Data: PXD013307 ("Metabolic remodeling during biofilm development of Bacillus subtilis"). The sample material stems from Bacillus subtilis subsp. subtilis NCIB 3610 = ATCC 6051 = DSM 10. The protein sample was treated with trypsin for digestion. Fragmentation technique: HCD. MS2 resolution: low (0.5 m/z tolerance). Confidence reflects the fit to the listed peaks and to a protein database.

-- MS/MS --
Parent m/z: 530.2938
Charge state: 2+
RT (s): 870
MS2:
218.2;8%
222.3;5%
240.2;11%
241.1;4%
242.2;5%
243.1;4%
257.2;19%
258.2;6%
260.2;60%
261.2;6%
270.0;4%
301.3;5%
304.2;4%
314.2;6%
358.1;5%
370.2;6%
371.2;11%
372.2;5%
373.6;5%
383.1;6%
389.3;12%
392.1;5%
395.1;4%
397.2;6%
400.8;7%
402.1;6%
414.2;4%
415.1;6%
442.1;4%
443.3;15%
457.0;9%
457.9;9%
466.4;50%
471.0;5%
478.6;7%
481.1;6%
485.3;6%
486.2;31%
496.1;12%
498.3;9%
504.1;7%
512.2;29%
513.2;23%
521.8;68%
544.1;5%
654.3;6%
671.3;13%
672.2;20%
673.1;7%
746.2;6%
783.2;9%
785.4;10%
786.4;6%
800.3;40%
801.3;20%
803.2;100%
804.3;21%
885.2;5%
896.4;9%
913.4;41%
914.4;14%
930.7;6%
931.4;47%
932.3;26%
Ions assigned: 240.2: b2-NH3+; 242.2: y2-H2O+; 257.2: b2+; 260.2: y2+; 314.2: b3+; 371.2: y3-H2O+; 373.6: y6++; 389.3: y3+; 466.4: y8++; 654.3: b6-NH3+; 671.3: b6+; 785.4: y7-H2O+; 800.3: b7+; 801.3: b7+ isotope; 803.2: y7+; 804.3: y7+ isotope; 896.4: b8-NH3+; 913.4: b8+; 931.4: y8+; 932.3: y8+ isotope
Likeliest peptide: KKGNQDEIK - 0.99
PTMs: none
Formula: C44H78N14O16
Precursor error: +1.0 ppm
Protein: Alkaline phosphatase 3 (phoB, P19405)
Protein positions: 36-44
Protein's organism: Bacillus subtilis
Order not shown by the fragments: N4-D6